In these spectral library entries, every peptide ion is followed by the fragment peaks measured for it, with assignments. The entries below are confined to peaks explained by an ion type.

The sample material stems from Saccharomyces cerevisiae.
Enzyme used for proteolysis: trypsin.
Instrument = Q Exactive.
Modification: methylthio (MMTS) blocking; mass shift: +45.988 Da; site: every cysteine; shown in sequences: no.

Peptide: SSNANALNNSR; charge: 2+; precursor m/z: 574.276
87.055	65	immonium N
175.119	13	y1
360.150	13	b4
490.235	22	y4
603.316	69	y5
674.358	85	y6
788.395	100	y7
859.430	23	y8
Probability correct: 0.99

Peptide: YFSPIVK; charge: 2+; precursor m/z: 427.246
70.066	24	immonium P
72.081	24	immonium V
84.081	24	immonium K-NH3
86.097	99	immonium L/I
120.081	52	immonium F
129.102	29	y1-H2O
130.086	7	y1-NH3
136.076	100	immonium Y
147.113	14	y1
157.097	3	SP-CO internal
183.149	6	PI-CO internal
185.092	2	SP internal
211.145	4	PI internal
228.170	3	y2-H2O
246.182	12	y2
283.144	29	a2
298.176	11	SPI internal
397.246	3	SPIV internal
456.318	12	y4
525.338	3	y5-H2O
543.350	21	y5
690.415	10	y6
Probability correct: 0.99

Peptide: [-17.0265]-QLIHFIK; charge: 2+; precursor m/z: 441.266
84.045	3	a1
84.081	10	immonium K-NH3
86.097	100	immonium L/I
110.071	16	immonium H
120.081	16	immonium F
129.102	16	y1-H2O
130.086	11	y1-NH3
147.112	16	y1
199.180	15	LI-CO internal
227.175	5	LI internal
260.197	4	y2
272.665	3	y4²⁺
285.134	5	HF internal
407.264	5	y3
475.265	14	b4
544.321	5	y4
622.331	4	b5
Probability correct: 0.99

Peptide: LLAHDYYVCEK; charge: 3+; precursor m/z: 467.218
102.055	18	immonium E
110.071	66	immonium H
129.102	82	y1-H2O
130.086	40	y1-NH3
136.075	100	immonium Y
147.112	63	y1
157.133	13	LA-CO internal
185.128	6	LA internal
199.180	54	a2
209.103	42	AH internal
227.174	7	b2
251.102	15	DY-CO internal
253.092	17	HD internal
258.145	19	y2-H2O
276.155	13	y2
279.096	6	DY internal
322.186	19	LAH internal
324.130	19	AHD internal
425.152	38	y3
435.270	18	b4
437.212	6	LAHD internal
442.162	13	DYY internal
524.218	23	y4
550.296	66	b5
551.719	30	y8²⁺
587.236	15	y9²⁺
687.284	12	y5
713.355	12	b6
850.341	17	y6
965.369	37	y7
Probability correct: 0.99